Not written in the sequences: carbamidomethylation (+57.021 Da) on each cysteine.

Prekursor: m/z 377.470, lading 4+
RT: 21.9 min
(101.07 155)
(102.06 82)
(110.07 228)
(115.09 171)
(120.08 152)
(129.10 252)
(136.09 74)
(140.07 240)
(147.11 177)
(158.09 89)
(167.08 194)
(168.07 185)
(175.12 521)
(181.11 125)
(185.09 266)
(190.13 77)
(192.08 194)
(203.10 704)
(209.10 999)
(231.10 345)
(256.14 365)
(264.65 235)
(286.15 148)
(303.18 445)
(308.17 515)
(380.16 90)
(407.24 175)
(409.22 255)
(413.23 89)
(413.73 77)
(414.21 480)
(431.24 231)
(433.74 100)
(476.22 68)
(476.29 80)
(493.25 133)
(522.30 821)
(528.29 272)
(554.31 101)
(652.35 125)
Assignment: AHVVFKPSLPQQR (99%)
Mods: none; Molecular formula: C69H111N21O17; Monoisotopic mass: 1505.8467 Da; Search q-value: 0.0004; Protein's organism: Salmo salar
Fragment ions:
  101.07 imm Q
  110.07 imm H
  120.08 imm F
  158.09 y1-NH3
  167.08 internal-PS-H2O
  175.12 y1
  181.11 a2
  185.09 internal-PS
  209.10 b2
  256.14 y4-NH3^2
  264.65 y4^2
  286.15 y2-NH3
  303.18 y2
  308.17 b3
  407.24 b4
  413.23 y3-H2O
  414.21 y3-NH3
  431.24 y3
  433.74 b8^2
  528.29 y4
  554.31 b5

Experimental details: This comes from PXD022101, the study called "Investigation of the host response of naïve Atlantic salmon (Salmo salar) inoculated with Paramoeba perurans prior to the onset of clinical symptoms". Source organism: Salmo salar. Recorded for this sample: material: blood serum. Proteolytic enzyme: trypsin. Fragment spectra were generated by HCD and measured on Q Exactive.